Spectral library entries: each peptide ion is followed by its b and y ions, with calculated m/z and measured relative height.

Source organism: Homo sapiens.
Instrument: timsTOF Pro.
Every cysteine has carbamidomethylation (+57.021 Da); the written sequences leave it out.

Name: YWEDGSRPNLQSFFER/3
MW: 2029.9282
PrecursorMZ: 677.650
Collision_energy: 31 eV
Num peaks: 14
304.162 632 y2
350.150 999 b2
479.193 282 b3
598.298 512 y4
647.339 248 y10++
685.330 333 y5
719.365 461 y12++
776.879 606 y13++
841.400 504 y14++
894.374 230 b7
926.473 384 y7
928.916 213 b15++
934.440 418 y15++
1137.569 213 y9

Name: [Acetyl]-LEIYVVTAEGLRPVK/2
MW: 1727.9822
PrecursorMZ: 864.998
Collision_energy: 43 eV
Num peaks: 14
285.145 536 b2
343.234 195 y3
398.229 617 b3
561.292 999 b4
612.419 374 y5
660.360 341 b5
669.441 447 y6
759.429 203 b6
798.483 634 y7
860.476 284 b7
869.520 479 y8
931.513 260 b8
970.568 609 y9
1069.636 560 y10

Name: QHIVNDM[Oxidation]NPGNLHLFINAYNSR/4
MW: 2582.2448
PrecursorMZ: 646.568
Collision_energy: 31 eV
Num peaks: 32
262.151 294 y2
266.125 335 b2
296.664 527 b5++
354.177 828 b6++
362.672 657 y6++
376.194 376 y3
379.209 445 b3
419.214 459 y7++
478.277 144 b4
484.716 622 b8++
492.749 329 y8++
539.257 616 y4
592.320 294 b5
610.294 465 y5
617.820 766 y10++
707.347 575 b6
724.337 581 y6
731.383 335 y12++
759.894 438 y13++
808.421 999 y14++
837.421 602 y7
854.383 192 b7
865.442 370 y15++
873.923 82 b15++
938.960 260 y16++
968.425 561 b8
984.490 678 y8
996.473 178 y17++
1053.495 356 y18++
1097.574 342 y9
1234.633 356 y10
1347.717 390 y11

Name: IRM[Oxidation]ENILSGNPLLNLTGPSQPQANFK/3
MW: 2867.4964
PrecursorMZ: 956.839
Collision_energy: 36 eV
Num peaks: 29
270.192 538 b2
294.181 442 y2
479.261 653 y4
537.272 567 y10++
587.796 490 y11++
607.320 500 y5
621.319 730 b11++
677.861 480 b12++
704.373 874 y6
734.403 461 b13++
773.397 528 b6
791.424 624 b14++
832.431 596 y7
847.967 663 b15++
862.970 250 y16++
898.490 999 b16++
927.001 653 b17++
948.502 461 y18++
975.527 778 b18++
1016.516 471 y9
1073.537 288 y10
1083.073 471 b20++
1144.578 394 b10
1162.124 471 y22++
1174.585 365 y11
1231.147 615 b23++
1287.669 538 y12
1288.168 682 b24++
1401.712 375 y13

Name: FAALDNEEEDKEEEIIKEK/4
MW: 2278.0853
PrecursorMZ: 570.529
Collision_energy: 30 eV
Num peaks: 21
290.150 69 b3
403.234 339 b4
404.250 241 y3
509.277 350 y8++
517.334 740 y4
518.261 419 b5
573.324 276 y9++
630.419 373 y5
630.838 626 y10++
632.304 304 b6
695.359 304 y11++
759.461 161 y6
759.880 539 y12++
761.346 115 b7
824.402 230 y13++
881.423 368 y14++
888.504 448 y7
938.937 999 y15++
995.479 304 y16++
1017.546 253 y8
1145.641 190 y9

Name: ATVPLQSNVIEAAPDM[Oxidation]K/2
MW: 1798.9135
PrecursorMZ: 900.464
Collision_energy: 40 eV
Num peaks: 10
272.160 790 b3
482.297 149 b5
506.228 999 y4
577.265 358 y5
610.356 343 b6
648.302 731 y6
777.345 164 y7
890.429 313 y8
1190.572 328 y11
1294.700 358 b13